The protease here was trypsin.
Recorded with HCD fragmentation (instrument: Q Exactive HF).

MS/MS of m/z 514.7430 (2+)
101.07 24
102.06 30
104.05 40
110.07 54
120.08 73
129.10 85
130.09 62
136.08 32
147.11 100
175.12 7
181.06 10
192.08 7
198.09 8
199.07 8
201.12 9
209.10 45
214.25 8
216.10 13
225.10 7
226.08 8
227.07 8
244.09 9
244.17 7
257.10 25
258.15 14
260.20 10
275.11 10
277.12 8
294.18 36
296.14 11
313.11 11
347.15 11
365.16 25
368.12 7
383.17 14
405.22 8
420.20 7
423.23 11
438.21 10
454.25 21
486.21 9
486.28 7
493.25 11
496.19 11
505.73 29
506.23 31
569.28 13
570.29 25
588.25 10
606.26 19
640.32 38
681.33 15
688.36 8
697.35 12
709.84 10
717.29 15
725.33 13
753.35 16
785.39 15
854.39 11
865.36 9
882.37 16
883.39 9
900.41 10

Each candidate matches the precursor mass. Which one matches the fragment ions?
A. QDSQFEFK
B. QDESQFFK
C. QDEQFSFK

Candidate A.

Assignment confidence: 90%
Peak identities: a1 at 101.07; immonium E at 102.06; immonium F at 120.08; y1-H2O at 129.10; y1-NH3 at 130.09; y1 at 147.11; a2 at 216.10; b2-H2O at 226.08; b2-NH3 at 227.07; b2 at 244.09; internal FE at 277.12; y2 at 294.18; b3-H2O at 313.11; y3-H2O at 405.22; y3 at 423.23; precursor-H2O²⁺ at 505.73; precursor-NH3²⁺ at 506.23; y4 at 570.29; b5-H2O at 588.25; b5 at 606.26; y5-NH3 at 681.33; b6-H2O at 717.29; y6 at 785.39; b7 at 882.37; y7-NH3 at 883.39; y7 at 900.41